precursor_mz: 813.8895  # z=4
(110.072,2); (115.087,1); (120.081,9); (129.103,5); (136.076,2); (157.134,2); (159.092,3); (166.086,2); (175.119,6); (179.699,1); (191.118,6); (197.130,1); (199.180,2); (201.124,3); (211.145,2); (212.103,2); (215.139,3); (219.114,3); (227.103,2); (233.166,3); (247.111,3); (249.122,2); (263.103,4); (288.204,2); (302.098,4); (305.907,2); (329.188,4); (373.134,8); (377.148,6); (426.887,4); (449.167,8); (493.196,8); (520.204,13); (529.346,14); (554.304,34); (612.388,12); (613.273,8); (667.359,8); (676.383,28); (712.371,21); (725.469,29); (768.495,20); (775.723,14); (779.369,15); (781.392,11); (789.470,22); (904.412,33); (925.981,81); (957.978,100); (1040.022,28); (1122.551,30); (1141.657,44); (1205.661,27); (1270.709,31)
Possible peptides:
* AFDDAITEFDNVSEDSYKDSTLIM(ox)QLLR (90%)
PTMs: oxidation on M24; Calculated mass: 3251.5180 Da; Error: +3.3 ppm; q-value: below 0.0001; Source protein: 14-3-3 protein (BN1205_049880, B9Q0N7); Location: 267-294; Precursor neutral mass: 3251.529 Da
Peak annotations: 957.978 [y16++], 925.981 [y16-CH4SO++], 1141.657 [y10-CH4SO], 725.469 [y6-CH4SO], 676.383 [y5], 1205.661 [y10], 789.470 [y6], 529.346 [y4], 520.204 [b5], 612.388 [y5-CH4SO], 120.081 [imm. F], 449.167 [b4], 493.196 [TEFD internal], 377.148 [FDN internal], 175.119 [y1], 191.118 [a2], 302.098 [DDA internal], 219.114 [b2], 288.204 [y2], 136.076 [imm. Y]

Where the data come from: The study's record names Homo sapiens and Toxoplasma gondii RH. Sample conditions: strain: RH AP2XII-1 mAID / AP2XI-2 mAID; material: infected human foreskin fibroblast cells; genotype: AP2XII-1 and AP2XI-2 conditional double knockdown (auxin-inducible degron); treatment: indole-3-acetic acid (AP2 depletion); time: 48 h; medium: DMEM with 10% fetal bovine serum. Digestion was done with trypsin. The instrument in this experiment was Q Exactive HF.